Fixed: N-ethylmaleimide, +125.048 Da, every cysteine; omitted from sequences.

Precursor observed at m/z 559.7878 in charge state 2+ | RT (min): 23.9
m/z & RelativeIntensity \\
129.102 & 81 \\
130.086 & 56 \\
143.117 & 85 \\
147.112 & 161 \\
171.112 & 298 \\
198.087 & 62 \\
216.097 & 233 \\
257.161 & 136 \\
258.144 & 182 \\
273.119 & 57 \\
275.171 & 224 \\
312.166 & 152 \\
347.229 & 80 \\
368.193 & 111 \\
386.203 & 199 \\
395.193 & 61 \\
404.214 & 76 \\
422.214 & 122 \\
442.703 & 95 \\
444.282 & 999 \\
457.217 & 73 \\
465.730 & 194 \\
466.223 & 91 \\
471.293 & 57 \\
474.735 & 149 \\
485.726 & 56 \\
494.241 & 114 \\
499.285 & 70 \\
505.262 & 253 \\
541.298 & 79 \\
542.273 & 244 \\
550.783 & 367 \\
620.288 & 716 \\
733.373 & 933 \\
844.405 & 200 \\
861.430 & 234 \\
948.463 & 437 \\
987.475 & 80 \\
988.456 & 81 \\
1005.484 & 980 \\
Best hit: LGSQLDTEQK
Confidence in the match: confident, 99%
Monoisotopic mass: 1117.5615 Da | Intensity explained: 79% | Order not shown by the fragments: none
Marked peaks:
* 129.102 = y1-18
* 130.086 = y1-17
* 143.117 = a2
* 147.112 = y1
* 171.112 = b2
* 198.087 = SQ-18 internal
* 216.097 = SQ internal
* 257.161 = y2-18
* 258.144 = b3
* 273.119 = GSQ internal
* 275.171 = y2
* 368.193 = b4-18
* 386.203 = b4
* 404.214 = y3
* 422.214 = y7-18^2
* 465.730 = y8-18^2
* 466.223 = y8-17^2
* 471.293 = a5
* 474.735 = y8^2
* 494.241 = y9-18^2
* 499.285 = b5
* 505.262 = y4
* 550.783 = precursor-18^2
* 620.288 = y5
* 733.373 = y6
* 844.405 = b8
* 861.430 = y7
* 948.463 = y8
* 987.475 = y9-18
* 988.456 = y9-17
* 1005.484 = y9

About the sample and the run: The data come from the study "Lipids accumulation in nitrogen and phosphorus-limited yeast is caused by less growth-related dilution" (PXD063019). The study's record names Yarrowia lipolytica and Rhodotorula toruloides. Recorded for this sample: strain: IFO0880; material: cells; method: label-free data-dependent acquisition, Orbitrap Fusion Lumos. Proteins were subjected to digestion with trypsin. Fragmentation mode: HCD.